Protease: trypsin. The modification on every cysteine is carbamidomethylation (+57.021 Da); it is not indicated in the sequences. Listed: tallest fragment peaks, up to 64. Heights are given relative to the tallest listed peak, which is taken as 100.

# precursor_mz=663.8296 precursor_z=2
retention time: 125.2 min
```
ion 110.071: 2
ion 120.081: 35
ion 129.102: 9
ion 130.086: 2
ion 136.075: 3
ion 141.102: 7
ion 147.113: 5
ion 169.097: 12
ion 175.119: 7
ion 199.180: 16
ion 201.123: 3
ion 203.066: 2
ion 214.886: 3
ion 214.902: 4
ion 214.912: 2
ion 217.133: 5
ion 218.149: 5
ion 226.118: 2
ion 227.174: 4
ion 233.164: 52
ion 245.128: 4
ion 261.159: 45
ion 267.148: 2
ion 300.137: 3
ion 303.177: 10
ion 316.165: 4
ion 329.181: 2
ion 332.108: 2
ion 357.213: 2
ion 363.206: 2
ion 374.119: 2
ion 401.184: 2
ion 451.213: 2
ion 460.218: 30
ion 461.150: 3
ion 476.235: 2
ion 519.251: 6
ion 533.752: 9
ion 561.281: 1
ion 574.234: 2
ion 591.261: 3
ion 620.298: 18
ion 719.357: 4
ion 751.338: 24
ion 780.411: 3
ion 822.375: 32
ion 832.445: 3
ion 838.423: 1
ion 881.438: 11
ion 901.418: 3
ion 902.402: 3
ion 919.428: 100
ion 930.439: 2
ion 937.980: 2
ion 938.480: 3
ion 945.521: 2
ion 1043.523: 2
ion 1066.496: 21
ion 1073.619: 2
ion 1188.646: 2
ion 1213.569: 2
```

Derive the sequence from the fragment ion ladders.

Precursor record: m/z 663.8296 | charge 2+ | neutral mass 1325.645 Da.

Take water plus a proton (19.018) as the start and read the y series from the C-terminus:
y1 175.119: +156.101 = R
y2 303.177: +128.058 = Q
y4 519.251: +216.074 = a mass that would fit D + T, or E + S
y5 620.298: +101.047 = T
y6 751.338: +131.040 = M
y7 822.375: +71.037 = A
y8 919.428: +97.053 = P
y9 1066.496: +147.068 = F
y10 1213.569: +147.073 = F
Final y -> MH+: 113.08 = L/I

These steps get as far as LFFPAMT[216.074 Da]QR, leaving the gaps open. I and L are not distinguished.

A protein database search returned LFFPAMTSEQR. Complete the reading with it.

216.074 = SE (calculated 216.075)
Whole peptide: calculated 1325.644 Da, measured 1325.645.

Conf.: 0.99
Peak annotations:
120.08 imm F
141.10 internal PA-CO
169.10 internal PA
175.12 y1
217.13 internal FP-CO
233.16 a2
245.13 internal FP
261.16 b2
300.14 internal PAM
303.18 y2
316.17 internal FPA
401.18 internal PAMT
451.21 y8-H2O 2+
460.22 y8 2+
519.25 y4
533.75 y9 2+
620.30 y5
751.34 y6
822.38 y7
901.42 y8-H2O
902.40 y8-NH3
919.43 y8
1066.50 y9
1213.57 y10